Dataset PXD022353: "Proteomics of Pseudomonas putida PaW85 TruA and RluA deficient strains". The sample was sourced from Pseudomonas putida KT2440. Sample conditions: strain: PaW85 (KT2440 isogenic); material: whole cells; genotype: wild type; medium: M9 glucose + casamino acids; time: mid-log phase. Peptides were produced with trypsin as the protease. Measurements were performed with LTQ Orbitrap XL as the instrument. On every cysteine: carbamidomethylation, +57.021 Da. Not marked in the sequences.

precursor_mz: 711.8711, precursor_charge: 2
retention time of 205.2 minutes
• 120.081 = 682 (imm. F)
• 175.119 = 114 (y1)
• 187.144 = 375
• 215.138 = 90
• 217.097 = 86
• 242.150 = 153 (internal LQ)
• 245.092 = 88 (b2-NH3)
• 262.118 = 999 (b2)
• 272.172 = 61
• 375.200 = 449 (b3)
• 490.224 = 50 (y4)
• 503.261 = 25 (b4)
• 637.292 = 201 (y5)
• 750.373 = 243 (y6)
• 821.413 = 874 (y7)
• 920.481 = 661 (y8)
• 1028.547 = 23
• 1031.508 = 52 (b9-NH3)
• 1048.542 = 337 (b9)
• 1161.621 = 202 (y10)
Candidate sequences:
#1 FNLQVALFDAER (99%)
Elemental formula: C65H99N17O19 | Theoretical neutral mass: 1421.7303 Da | Backbone bonds with an ion: 9 of 11 | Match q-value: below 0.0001 | Neutral mass: 1421.728 Da